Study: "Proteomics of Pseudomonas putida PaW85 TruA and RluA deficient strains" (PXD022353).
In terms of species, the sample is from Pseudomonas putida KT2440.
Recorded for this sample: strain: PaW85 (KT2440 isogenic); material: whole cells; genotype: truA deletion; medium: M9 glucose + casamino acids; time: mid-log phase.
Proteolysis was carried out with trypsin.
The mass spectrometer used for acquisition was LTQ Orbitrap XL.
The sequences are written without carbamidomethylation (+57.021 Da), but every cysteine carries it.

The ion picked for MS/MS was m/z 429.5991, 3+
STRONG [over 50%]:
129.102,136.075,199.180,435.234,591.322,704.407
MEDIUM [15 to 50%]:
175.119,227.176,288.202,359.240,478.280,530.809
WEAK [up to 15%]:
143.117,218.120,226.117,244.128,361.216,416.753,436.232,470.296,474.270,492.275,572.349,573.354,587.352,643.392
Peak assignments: 199.180 a2; 591.322 y5; 435.234 y3; 704.407 y6; 136.075 Y immonium; 175.119 y1; 227.176 b2; 530.809 y9(2+); 416.753 y7(2+); 244.128 internal DK; 587.352 y10(2+); 470.296 internal LLDK; 218.120 y3(2+); 474.270 y8(2+)
Potential peptides:
  LLLDKLGVPYR (99%)
Chemical formula: C61H103N15O15
Calculated mass: 1285.7758 Da
Error: -0.3 ppm
Matched intensity: 70%
Cleavages seen: 8 of 10
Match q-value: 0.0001
Order not fixed by the main ion series: G7-V8, P9-Y10